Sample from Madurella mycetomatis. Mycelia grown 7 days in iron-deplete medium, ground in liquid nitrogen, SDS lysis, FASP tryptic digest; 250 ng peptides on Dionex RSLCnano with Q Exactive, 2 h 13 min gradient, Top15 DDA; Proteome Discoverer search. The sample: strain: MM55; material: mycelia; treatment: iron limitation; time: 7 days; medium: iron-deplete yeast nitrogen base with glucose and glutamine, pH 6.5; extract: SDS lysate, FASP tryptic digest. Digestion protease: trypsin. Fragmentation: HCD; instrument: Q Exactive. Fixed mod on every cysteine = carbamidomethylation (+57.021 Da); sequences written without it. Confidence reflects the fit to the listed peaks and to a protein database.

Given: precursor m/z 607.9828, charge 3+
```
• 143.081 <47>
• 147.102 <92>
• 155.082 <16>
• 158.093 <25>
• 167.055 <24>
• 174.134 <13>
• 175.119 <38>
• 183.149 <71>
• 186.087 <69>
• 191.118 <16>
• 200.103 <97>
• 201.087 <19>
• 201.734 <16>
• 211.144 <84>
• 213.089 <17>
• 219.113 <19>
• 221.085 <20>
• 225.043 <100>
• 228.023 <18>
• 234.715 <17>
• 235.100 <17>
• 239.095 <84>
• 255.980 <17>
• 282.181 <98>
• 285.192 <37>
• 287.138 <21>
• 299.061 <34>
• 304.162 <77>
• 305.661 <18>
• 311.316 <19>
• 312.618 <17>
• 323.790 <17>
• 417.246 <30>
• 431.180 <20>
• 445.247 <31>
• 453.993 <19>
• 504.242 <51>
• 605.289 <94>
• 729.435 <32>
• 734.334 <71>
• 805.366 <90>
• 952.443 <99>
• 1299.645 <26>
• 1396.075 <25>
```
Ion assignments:
* 143.081 = b2
* 158.093 = y1-NH3
* 175.119 = y1
* 200.103 = b3
* 282.181 = internal-PLA
* 287.138 = y2-NH3
* 304.162 = y2
* 431.180 = internal-ETAE
* 445.247 = internal-PLAY
* 504.242 = y4
* 605.289 = y5
* 734.334 = y6
* 805.366 = y7
* 952.443 = y8
* 1299.645 = y11
Proposed sequence: AAGLPLAYIFAETAEER [0.99]
Modified residues: none; Molecular formula: C83H128N20O26; Monoisotopic mass: 1820.9309 Da; Bonds covered: 10 of 16; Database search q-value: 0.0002; Cleavage: one end was not made by the enzyme